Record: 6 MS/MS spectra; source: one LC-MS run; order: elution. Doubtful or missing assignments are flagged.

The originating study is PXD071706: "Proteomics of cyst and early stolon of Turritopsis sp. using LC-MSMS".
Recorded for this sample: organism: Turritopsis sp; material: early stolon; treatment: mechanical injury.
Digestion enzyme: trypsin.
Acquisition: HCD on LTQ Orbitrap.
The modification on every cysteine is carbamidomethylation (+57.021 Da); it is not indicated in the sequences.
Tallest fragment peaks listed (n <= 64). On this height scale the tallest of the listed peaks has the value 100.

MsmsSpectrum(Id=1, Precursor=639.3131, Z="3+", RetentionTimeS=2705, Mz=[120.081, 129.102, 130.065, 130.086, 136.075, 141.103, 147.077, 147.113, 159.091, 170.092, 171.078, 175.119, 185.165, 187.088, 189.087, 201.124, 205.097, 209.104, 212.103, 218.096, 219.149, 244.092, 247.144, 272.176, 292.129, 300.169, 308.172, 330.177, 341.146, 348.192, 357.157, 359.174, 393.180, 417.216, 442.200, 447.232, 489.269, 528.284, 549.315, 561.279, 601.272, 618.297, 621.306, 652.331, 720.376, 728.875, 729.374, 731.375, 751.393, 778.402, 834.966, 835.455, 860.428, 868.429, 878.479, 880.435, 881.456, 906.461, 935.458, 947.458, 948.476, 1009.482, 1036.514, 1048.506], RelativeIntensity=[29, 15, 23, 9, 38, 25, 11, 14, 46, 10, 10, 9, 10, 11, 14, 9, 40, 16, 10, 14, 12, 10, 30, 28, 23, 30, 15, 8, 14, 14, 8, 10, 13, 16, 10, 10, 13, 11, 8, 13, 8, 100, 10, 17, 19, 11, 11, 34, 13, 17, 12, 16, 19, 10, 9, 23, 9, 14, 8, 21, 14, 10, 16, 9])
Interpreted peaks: 159.091 = immonium W, 175.119 = y1, 272.176 = a2, 300.169 = b2, 359.174 = y3-NH3, 447.232 = y4, 528.284 = b4, 561.279 = y5, 868.429 = b7, 1048.506 = y10
Sequence: IWLDPNESSEIANANSR
Assignment confidence: 0.85

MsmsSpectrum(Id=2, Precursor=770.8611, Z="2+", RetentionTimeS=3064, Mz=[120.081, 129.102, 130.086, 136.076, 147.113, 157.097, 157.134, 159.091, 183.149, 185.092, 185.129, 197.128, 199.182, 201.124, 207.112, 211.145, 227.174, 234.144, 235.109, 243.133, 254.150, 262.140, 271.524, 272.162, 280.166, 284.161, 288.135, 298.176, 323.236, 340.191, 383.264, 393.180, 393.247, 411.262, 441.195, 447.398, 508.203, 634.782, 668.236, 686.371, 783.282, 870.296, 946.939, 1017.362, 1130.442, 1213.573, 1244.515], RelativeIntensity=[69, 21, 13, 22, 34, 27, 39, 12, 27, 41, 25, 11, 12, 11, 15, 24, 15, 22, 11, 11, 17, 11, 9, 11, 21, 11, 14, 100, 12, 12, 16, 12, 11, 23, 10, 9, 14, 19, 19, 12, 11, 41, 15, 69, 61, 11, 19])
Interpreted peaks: none
Sequence: unidentified

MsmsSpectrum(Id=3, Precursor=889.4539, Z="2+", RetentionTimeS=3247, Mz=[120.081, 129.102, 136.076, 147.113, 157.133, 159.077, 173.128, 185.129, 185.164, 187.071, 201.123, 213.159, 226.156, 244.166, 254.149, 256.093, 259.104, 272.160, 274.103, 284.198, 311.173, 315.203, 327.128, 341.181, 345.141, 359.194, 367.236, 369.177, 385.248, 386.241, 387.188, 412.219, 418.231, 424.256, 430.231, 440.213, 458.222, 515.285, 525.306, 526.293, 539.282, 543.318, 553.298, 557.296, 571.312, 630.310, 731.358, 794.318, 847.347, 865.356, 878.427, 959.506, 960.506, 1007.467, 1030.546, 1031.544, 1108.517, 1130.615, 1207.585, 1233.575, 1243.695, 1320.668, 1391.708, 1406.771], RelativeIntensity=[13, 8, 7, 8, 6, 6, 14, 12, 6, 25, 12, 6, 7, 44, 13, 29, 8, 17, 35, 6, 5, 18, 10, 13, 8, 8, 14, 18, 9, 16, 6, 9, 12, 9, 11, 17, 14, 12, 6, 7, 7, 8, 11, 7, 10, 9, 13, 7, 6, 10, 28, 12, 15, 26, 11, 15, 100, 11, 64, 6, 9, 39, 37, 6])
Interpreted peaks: 120.081 = immonium F, 129.102 = y1-H2O, 147.113 = y1, 157.133 = int IA-CO, 159.077 = a2, 173.128 = int SI-CO, 185.129 = int IA, 185.164 = int LV-CO, 187.071 = b2, 201.123 = int SI, 213.159 = int LV, 254.149 = int SIA-H2O, 256.093 = b3-H2O, 272.160 = int SIA, 274.103 = b3, 284.198 = int ALV, 359.194 = a4, 369.177 = b4-H2O, 386.241 = y4, 387.188 = b4, 430.231 = a5, 440.213 = b5-H2O, 458.222 = b5, 515.285 = y5, 543.318 = a6, 553.298 = b6-H2O, 571.312 = b6, 630.310 = y6, 731.358 = y7, 878.427 = y8, 1007.467 = y9, 1108.517 = y10, 1207.585 = y11, 1320.668 = y12, 1391.708 = y13
Sequence: GESIALVTEFTDEVAS(-18.01)K
Assignment confidence: 0.80
Other contenders: GESIALVTEFTDE(-18.01)VASK - 0.05
Localization is not certain.

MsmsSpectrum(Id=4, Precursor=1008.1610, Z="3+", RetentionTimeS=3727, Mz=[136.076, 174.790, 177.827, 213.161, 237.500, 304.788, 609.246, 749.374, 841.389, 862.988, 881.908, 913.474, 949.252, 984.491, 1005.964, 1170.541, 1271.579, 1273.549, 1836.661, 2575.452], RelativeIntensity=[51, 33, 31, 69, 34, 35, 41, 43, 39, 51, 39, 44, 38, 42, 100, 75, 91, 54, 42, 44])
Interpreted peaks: 136.076 = immonium Y, 213.161 = b2, 913.474 = b8, 1005.964 = y18++, 1170.541 = y10, 1271.579 = y11
Sequence: VIIWNTADVPPN(+0.98)ETSITGEEMSDLYVK
Assignment confidence: 0.60

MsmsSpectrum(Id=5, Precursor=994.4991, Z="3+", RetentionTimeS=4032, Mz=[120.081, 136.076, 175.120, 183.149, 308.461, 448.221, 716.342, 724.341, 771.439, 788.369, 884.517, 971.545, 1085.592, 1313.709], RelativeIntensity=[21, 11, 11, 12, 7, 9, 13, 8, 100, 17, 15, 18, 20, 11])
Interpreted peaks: 120.081 = immonium F, 136.076 = immonium Y, 175.120 = y1, 448.221 = b4, 771.439 = y7, 884.517 = y8, 971.545 = y9, 1085.592 = y10, 1313.709 = y12
Sequence: VANYAFAQNLNDTFVDLNSIPLSAVER
Assignment confidence: 0.90

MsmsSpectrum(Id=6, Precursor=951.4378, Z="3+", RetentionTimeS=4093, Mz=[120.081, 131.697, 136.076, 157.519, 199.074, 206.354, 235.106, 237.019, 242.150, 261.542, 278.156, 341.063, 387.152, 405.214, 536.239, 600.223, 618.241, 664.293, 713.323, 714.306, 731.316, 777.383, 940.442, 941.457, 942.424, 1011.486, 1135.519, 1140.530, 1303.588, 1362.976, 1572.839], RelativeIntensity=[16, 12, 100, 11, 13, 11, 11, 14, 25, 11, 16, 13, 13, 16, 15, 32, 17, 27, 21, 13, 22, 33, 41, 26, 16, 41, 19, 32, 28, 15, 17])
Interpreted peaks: 136.076 = immonium Y, 235.106 = int AY, 242.150 = int LQ, 278.156 = y2, 387.152 = int QEE, 405.214 = int LQY, 536.239 = y4, 600.223 = b6-H2O, 618.241 = b6, 664.293 = y5, 713.323 = b7-H2O, 714.306 = b7-NH3, 731.316 = b7, 777.383 = y6, 940.442 = y7, 1011.486 = y8, 1135.519 = b10, 1140.530 = y9, 1303.588 = y10
Sequence: EDSTNAILQYIDANYEAYLQEEMK via the M+1 peak
Assignment confidence: 0.70
Other contenders: EDSTNAILQYIDAN(+0.98)YEAYLQEEMK - 0.15
Either deamidation, or the instrument picked a heavier isotope.